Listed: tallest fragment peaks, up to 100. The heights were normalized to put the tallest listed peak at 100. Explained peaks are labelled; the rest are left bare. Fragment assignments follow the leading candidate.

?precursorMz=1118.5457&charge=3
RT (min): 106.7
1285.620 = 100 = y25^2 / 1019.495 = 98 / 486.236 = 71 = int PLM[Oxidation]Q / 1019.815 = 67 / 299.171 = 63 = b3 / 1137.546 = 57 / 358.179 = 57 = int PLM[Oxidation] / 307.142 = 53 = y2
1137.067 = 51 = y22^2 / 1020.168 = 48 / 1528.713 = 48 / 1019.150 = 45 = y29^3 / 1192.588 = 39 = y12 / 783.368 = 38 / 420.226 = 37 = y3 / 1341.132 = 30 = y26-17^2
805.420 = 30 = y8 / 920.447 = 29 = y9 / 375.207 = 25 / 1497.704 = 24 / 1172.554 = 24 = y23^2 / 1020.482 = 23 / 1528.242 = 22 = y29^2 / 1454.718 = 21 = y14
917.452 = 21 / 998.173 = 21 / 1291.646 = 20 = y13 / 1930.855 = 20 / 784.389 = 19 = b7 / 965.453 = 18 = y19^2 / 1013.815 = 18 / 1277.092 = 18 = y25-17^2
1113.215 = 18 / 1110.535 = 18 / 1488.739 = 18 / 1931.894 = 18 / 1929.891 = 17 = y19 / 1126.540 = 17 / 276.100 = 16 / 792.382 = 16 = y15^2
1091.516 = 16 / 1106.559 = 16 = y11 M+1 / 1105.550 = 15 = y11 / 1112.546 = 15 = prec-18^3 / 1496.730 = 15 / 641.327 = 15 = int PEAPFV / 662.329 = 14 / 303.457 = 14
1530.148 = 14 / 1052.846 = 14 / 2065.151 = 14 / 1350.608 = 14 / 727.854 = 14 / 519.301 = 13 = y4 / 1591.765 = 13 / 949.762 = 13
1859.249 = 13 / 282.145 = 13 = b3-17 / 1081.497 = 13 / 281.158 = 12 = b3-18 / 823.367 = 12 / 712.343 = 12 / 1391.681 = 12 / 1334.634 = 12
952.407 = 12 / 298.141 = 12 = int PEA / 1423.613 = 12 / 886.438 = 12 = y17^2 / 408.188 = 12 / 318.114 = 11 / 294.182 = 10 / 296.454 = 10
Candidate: QAVPLM[Oxidation]QPEAPFVGTGMEYVSGKDSGAAVIC[Carbamidomethyl]K
Chance of being right: 0.99
Modifications: oxidation on M6 and carbamidomethylation on C31 | Molecular formula: C146H233N37O47S3 | Theoretical neutral mass: 3352.6142 Da | Explained intensity: 50% | Bonds covered: 16 of 31 | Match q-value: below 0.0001 | Protein match: DNA-directed RNA polymerase subunit beta (rpoB, A0ABM5M3Q1) | Protein positions: 646-677 | Organism: Bacillus atrophaeus | Observed mass: 3352.615 Da

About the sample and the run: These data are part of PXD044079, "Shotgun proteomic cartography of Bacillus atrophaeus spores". Source species: Bacillus atrophaeus ATCC 9372. Sample details: strain: ATCC 9372; material: spores; extract: SDS-PAGE single band, trypsin digest. Protease: trypsin. The mass spectrometer used for acquisition was Q Exactive HF.